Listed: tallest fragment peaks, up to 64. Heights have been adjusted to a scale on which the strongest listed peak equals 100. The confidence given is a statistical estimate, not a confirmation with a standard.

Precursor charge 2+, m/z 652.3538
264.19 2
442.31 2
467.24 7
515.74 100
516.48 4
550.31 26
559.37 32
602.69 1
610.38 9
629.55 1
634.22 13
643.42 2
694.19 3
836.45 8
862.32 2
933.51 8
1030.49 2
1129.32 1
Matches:
- VSSPPPEPAPAVR: near certain, 99%
Elemental formula: C58H94N16O18 | Mass error: -0.1 ppm | Explained intensity: 88% | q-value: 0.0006 | Neutral mass: 1302.693 Da | Order taken from the database: V1-S2, P6-E7, P8-A9, P10-R13
Labelled peaks:
515.74 → y10++
559.37 → y11++
550.31 → y11-H2O++
610.38 → y6
933.51 → y9
836.45 → y8
467.24 → y9++
694.19 → b7
442.31 → y4
862.32 → b9

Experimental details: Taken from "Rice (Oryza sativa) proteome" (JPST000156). The sample under study is from Oryza sativa. Sample conditions: material: undifferentiated cultured cells; extract: tryptic digest; fraction: IEF fraction 4. The protease here was trypsin. Source instrument: LTQ Orbitrap. Fragments were measured at unit resolution, so match them within 0.5 m/z.